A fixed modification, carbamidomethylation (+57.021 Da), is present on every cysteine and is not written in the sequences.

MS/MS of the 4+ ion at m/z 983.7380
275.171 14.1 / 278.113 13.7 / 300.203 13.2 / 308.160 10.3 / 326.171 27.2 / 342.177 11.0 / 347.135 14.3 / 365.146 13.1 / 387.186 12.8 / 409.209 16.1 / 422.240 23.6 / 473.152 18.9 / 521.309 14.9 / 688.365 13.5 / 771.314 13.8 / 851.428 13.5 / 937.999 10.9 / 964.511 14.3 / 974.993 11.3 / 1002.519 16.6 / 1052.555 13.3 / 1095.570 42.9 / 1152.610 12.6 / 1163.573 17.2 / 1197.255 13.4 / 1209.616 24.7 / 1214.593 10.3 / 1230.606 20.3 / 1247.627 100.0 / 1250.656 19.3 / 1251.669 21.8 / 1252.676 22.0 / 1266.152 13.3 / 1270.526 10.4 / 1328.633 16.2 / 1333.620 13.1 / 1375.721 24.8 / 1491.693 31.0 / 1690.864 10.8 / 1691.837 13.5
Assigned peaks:
mz,ion
275.171,y2
422.240,y3
521.309,y4
851.428,y7
964.511,y8
1247.627,y11
1375.721,y12
688.365,y12(2+)
1690.864,y15
937.999,y17(2+)
1002.519,y18(2+)
1095.570,y20(2+)
1266.152,y23(2+)
1230.606,y34(3+)
326.171,b3-18
342.177,int LNN
387.186,int SVEA
Possible sequences:
1) EITTGSSDNHM(ox)VLNNISVEALDSIKPADISQDVFQK (prob. 90%)
Mods: oxidation on M11; Formula: C167H271N45O62S; Calculated monoisotopic mass: 3930.9157 Da; Precursor mass error: +1.8 ppm; Intensity explained: 51%; Bond coverage: 13 of 35; Source protein: Coatomer subunit beta (EHI_027720, A0A8U0WPC9); Precursor neutral mass: 3930.923 Da; Residues the ladder does not order: E1-I2, T3-L13, N14-I16, S17-V18, A20-L21, D22-I24, P26-D28, S30-D32, Q35-K36

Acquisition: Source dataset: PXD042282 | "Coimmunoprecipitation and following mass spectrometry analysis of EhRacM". The analysed material came from Entamoeba histolytica HM-1:IMSS. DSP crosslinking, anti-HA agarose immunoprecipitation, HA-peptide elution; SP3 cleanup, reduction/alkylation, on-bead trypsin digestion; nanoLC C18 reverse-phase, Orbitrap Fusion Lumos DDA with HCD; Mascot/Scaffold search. Experimental condition: strain: HM-1:IMSS; material: trophozoites; genotype: empty vector (pEhEx-HA mock); treatment: DSP crosslinking; medium: BIS medium; extract: anti-HA co-immunoprecipitation eluate. The protein sample was treated with trypsin for digestion. The data come from Orbitrap Fusion Lumos.